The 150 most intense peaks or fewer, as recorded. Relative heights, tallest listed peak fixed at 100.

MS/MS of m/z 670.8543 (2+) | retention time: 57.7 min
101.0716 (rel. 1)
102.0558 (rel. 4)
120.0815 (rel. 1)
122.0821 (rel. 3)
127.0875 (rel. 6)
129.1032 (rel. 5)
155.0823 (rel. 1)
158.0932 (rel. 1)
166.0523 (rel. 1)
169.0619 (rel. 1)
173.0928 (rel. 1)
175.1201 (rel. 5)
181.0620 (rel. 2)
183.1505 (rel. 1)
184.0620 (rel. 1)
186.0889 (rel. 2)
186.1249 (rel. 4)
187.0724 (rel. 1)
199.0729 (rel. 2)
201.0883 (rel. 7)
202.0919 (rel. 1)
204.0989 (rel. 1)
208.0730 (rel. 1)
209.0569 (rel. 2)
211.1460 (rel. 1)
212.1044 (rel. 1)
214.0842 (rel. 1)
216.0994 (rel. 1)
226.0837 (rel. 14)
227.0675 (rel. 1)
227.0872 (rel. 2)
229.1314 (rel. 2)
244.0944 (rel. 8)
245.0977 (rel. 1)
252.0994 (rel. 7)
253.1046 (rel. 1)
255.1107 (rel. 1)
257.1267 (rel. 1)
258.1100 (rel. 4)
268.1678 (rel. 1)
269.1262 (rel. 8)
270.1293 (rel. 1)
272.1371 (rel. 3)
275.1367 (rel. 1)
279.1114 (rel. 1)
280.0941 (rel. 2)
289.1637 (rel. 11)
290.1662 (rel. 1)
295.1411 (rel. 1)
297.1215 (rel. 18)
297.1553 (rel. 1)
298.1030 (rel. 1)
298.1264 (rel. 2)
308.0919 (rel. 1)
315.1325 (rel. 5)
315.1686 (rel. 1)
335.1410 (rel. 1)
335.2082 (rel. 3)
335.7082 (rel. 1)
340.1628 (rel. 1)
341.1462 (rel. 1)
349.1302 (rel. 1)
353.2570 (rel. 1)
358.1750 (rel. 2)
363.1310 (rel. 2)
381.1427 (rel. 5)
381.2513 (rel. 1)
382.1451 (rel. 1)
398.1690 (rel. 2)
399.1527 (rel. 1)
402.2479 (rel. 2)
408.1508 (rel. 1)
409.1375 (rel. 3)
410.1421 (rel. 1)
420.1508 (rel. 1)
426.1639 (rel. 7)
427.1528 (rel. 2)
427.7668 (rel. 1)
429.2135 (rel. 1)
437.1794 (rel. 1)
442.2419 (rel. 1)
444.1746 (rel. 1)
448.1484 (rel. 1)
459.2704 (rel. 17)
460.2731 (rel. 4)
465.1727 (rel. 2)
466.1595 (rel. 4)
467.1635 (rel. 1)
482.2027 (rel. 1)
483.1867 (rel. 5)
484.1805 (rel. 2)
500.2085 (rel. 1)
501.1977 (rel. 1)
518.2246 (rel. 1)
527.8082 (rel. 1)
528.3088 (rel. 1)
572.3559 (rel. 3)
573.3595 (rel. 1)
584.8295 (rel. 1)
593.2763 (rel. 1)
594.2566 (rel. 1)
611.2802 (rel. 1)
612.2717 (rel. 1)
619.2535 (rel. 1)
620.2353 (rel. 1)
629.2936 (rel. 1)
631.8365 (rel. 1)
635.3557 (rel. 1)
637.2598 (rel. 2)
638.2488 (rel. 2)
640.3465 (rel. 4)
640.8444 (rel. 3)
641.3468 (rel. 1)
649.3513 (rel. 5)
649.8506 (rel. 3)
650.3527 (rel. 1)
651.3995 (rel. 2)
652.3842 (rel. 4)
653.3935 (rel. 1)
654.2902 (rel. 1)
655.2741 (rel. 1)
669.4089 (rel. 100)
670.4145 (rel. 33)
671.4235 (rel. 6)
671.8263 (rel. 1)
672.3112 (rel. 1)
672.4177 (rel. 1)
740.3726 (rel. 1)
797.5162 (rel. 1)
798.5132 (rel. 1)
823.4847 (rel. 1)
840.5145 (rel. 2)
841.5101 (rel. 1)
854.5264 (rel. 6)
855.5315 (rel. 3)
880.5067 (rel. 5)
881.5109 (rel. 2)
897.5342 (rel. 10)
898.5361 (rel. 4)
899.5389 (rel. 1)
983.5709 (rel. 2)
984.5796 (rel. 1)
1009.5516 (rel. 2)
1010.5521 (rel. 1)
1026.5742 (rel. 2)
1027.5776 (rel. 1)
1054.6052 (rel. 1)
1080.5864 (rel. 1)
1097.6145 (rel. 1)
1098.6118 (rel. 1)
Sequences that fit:
- ENAEGK(carb)PLGINR (90%)
PTMs: carbamylation on K6
Mass error: +7.2 ppm
Intensity explained: 41%
Bonds covered: 10 of 11
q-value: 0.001
Peaks accounted for:
| m/z | ion |
|---|---|
| 175.1201 | y1 |
| 289.1637 | y2 |
| 402.2479 | y3 |
| 459.2704 | y4 |
| 572.3559 | y5 |
| 335.2082 | y6++ |
| 840.5145 | y7 |
| 897.5342 | y8 |
| 1026.5742 | y9 |
| 1097.6145 | y10 |
| 244.0944 | b2 |
| 315.1325 | b3 |
| 444.1746 | b4 |
| 501.1977 | b5 |
| 158.0932 | y1-NH3 |
| 272.1371 | y2-NH3 |
| 442.2419 | y4-NH3 |
| 652.3842 | y6-NH3 |
| 823.4847 | y7-NH3 |
| 880.5067 | y8-NH3 |
| 1009.5516 | y9-NH3 |
| 1080.5864 | y10-NH3 |
| 226.0837 | b2-H2O |
| 227.0675 | b2-NH3 |
| 297.1215 | b3-H2O |
| 298.1030 | b3-NH3 |
| 426.1639 | b4-H2O |
| 427.1528 | b4-NH3 |
| 483.1867 | b5-H2O |
| 654.2902 | b6-H2O |
| 655.2741 | b6-NH3 |
| 102.0558 | a1 |
| 216.0994 | a2 |
| 169.0619 | internal EG-H2O |
| 173.0928 | internal AE-CO |
| 183.1505 | internal PL-CO |
| 186.0889 | internal NA |
| 187.0724 | internal EG |
| 201.0883 | internal AE |
| 211.1460 | internal PL |
| 229.1314 | internal GK(carb) |
| 258.1100 | internal AEG |
| 268.1678 | internal PLG |
| 340.1628 | internal EGK(carb)-H2O |
| 358.1750 | internal EGK(carb) |
| 381.2513 | internal PLGI |
| 429.2135 | internal AEGK(carb) |
| 202.0919 | internal AE isotope |
| 227.0872 | b2-H2O isotope |
| 245.0977 | b2 isotope |
| 290.1662 | y2 isotope |
| 298.1264 | b3-H2O isotope |
| 335.7082 | y6++ isotope |
| 460.2731 | y4 isotope |
| 573.3595 | y5 isotope |
| 653.3935 | y6-NH3 isotope |
| 881.5109 | y8-NH3 isotope |
| 898.5361 | y8 isotope |
| 899.5389 | y8 2nd isotope |
| 1010.5521 | y9-NH3 isotope |
| 1027.5776 | y9 isotope |
| 1098.6118 | y10 isotope |

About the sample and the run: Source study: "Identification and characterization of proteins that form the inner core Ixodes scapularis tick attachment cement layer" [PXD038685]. Species listed for the study: Ixodes scapularis and Oryctolagus cuniculus. The sample: extract: urea protein extract, trypsin digest. The peptides come from proteins digested with trypsin. Instrument: Q Exactive HF.